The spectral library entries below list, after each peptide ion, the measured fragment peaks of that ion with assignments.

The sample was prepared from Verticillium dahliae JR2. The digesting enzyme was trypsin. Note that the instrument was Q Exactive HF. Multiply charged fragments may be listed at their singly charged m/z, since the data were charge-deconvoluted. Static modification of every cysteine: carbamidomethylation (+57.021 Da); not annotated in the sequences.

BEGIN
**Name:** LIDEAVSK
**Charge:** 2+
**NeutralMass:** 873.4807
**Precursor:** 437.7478
mass|Relative intensity|annotation
70.066|11|
72.081|12|imm V
84.045|4|imm E-H2O
84.081|6|imm K-NH3
86.097|100|imm L/I
102.055|2|imm E
110.072|2|
120.081|10|
129.102|9|y1-H2O
136.076|8|
147.113|5|y1
157.134|16|
173.128|2|
175.118|8|
185.128|15|
199.181|42|a2
201.122|4|
215.140|4|
227.175|6|b2
234.145|15|y2
243.133|2|
244.166|2|
245.076|4|internal DE
249.123|2|
316.113|17|internal DEA
333.212|5|y3
338.182|2|
381.182|5|
404.250|5|y4
415.182|4|internal DEAV
444.219|3|
447.231|18|
517.308|2|
533.288|2|y5
576.274|11|
648.320|28|y6
664.304|2|
689.360|12|
760.393|4|
761.394|6|y7
END
Conf.: 0.99

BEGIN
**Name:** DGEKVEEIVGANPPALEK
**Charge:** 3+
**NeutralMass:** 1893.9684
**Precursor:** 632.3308
mass|Relative intensity|annotation
173.128|9|
175.119|4|
201.124|5|
232.140|3|
243.108|4|internal GAN
359.240|4|
379.235|7|internal PPAL
389.241|4|y3
394.175|3|b7++
430.201|5|b4
458.308|6|
508.280|8|internal PPALE
511.252|3|b5-H2O
526.286|7|
529.264|7|b5
533.268|5|
541.294|3|
557.329|19|y5
599.336|3|
636.379|8|y6-H2O
644.372|11|
646.362|3|
654.383|100|y6
658.302|6|b6
703.373|16|
731.405|16|
734.370|7|
751.391|4|y7-NH3
768.429|15|y7
779.389|4|
787.347|48|b7
816.454|5|
860.443|9|
872.436|5|a8
882.427|8|b8-H2O
896.485|30|y9
900.431|50|b8
917.507|7|
995.546|4|y10
999.491|5|b9
END
Conf.: 0.99

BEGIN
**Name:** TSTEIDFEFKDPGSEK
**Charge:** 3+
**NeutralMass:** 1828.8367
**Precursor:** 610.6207
mass|Relative intensity|annotation
128.108|5|
129.103|10|y1-H2O
130.087|4|y1-NH3
143.082|7|
145.049|3|
147.113|3|y1
161.092|24|a2
171.077|7|b2-H2O
184.170|16|
189.088|10|b2
203.103|9|internal TE-CO
213.087|6|internal DP
215.139|6|
231.097|16|internal TE
235.108|3|internal DF-CO
254.113|2|
263.102|3|internal DF
277.119|5|internal FE
300.119|3|
341.244|16|
353.278|3|
371.156|5|internal PGSE
392.145|5|internal DFE
499.251|7|y5-H2O
517.263|100|y5
519.255|3|
612.387|5|
632.286|10|y6
667.308|5|
760.387|9|y7
782.334|8|
895.416|6|
907.453|15|y8
1024.467|5|
1036.490|9|y9
1125.503|9|
1183.556|4|y10
1298.582|20|y11
1411.689|6|y12
1641.766|3|y14
END
Conf.: 0.99

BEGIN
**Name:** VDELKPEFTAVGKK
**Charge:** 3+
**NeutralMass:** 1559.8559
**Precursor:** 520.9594
mass|Relative intensity|annotation
110.071|5|
120.081|9|imm F
129.102|81|y1-H2O
130.086|6|y1-NH3
136.075|4|
143.117|4|
147.112|8|y1
169.097|13|
175.119|5|
186.123|13|internal GK
187.108|15|a2
187.144|7|
201.123|5|
215.103|17|b2
215.138|7|
217.081|5|internal DE-CO
227.102|4|internal PE
229.118|4|
242.186|10|internal LK
245.077|23|internal DE
275.207|4|y2
299.060|15|
301.060|11|
332.229|11|y3
344.144|4|b3
358.159|5|internal DEL
431.299|10|y4
502.333|10|y5
546.254|4|internal PEFTA
570.320|4|
603.382|6|y6
645.327|8|internal PEFTAV
750.449|5|y7
811.421|4|b7
958.516|10|
976.547|100|y9
1104.635|9|y10
1328.754|12|y12-H2O
1346.759|8|y12
1461.795|31|y13
END
Conf.: 0.99